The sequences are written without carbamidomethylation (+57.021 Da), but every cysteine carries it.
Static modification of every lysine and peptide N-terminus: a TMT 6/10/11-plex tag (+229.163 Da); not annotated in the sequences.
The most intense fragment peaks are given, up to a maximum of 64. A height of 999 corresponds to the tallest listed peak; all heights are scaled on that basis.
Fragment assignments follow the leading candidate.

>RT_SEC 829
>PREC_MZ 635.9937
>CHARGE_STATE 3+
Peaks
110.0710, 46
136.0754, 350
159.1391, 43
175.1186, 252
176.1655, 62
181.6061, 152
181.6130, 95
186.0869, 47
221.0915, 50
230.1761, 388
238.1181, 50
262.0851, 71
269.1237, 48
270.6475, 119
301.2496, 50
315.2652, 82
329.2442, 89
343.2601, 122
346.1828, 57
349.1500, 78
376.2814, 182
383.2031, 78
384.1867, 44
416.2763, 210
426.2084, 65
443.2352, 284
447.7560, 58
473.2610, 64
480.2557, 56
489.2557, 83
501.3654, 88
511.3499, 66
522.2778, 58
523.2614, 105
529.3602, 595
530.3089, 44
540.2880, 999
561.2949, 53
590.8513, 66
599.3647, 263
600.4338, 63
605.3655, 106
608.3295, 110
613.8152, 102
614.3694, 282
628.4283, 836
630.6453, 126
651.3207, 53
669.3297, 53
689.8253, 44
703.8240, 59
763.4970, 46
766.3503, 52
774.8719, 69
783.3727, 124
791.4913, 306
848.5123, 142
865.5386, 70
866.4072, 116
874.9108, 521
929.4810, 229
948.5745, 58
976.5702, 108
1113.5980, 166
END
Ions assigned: 175.1186 = y1 +R | 346.1828 = y3 +GN | 443.2352 = y4 +P | 540.2880 = y5 +P | 270.6475 = y5^2 | 669.3297 = y6 +E | 783.3727 = y7 +N | 329.2442 = b1 +V | 416.2763 = b2 +S | 529.3602 = b3 +L | 628.4283 = b4 +V | 791.4913 = b5 +Y | 848.5123 = b6 +G | 976.5702 = b7 +Q | 426.2084 = y4-NH3 | 523.2614 = y5-NH3 | 651.3207 = y6-H2O | 766.3503 = y7-NH3 | 866.4072 = y8-CH4SO | 511.3499 = b3-H2O | 301.2496 = a1 | 501.3654 = a3 | 763.4970 = a5 | 948.5745 = a7 | 186.0869 = int GQ | 221.0915 = int YG | 262.0851 = int M[+15.9949]N | 269.1237 = int PGN | 349.1500 = int YGQ | 136.0754 = immonium Y
Shortlist:
1) VSLVYGQM[+15.9949]NEPPGNR - 99%
Formula: C79[13C]4H133N22[15N]O26S
Precursor mass error: -1.3 ppm
Explained intensity: 58%
Bond coverage: 13 of 14
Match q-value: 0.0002
From protein: ATP synthase subunit beta (atpD, P0ABB6)
Organism: Escherichia coli
Observed mass: 1904.959 Da
Residues whose order the peaks leave open: G13-N14

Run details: The sample was sourced from Escherichia coli. Sample conditions: strain: DH5-alpha; material: cell lysate digest; medium: LB broth. Proteins were subjected to digestion with trypsin. These are HCD spectra acquired on Orbitrap Fusion.